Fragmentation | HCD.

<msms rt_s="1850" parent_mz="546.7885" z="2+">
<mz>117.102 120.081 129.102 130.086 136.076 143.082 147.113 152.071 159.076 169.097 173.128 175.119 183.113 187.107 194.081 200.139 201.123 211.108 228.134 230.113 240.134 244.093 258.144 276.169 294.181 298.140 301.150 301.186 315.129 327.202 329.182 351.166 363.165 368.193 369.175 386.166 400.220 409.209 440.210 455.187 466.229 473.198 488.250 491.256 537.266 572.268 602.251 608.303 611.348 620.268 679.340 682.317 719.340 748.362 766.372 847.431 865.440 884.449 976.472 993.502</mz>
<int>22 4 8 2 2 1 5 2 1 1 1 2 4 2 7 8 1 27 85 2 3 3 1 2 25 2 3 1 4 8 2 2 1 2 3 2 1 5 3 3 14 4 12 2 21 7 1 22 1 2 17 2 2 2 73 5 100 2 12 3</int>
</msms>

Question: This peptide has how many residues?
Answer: The peptide has 11 residues.

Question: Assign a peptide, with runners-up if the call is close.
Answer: VQVSAAAGDFK, 0.99

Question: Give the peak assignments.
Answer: 120.081 (imm F), 129.102 (y1-H2O), 130.086 (y1-NH3), 143.082 (int. AA), 147.113 (y1), 159.076 (int. SA), 169.097 (int. VS-H2O), 187.107 (int. VS), 200.139 (a2), 211.108 (b2-NH3), 228.134 (b2), 230.113 (int. SAA), 240.134 (int. VSA-H2O), 244.093 (int. AGD), 258.144 (int. VSA), 276.169 (y2-H2O), 294.181 (y2), 301.150 (int. SAAA), 315.129 (int. AAGD), 327.202 (b3), 329.182 (int. VSAA), 409.209 (y3), 466.229 (y4), 488.250 (y10-H2O++), 537.266 (y5), 608.303 (y6), 679.340 (y7), 748.362 (y8-H2O), 766.372 (y8), 847.431 (y9-H2O), 865.440 (y9), 976.472 (y10-NH3), 993.502 (y10)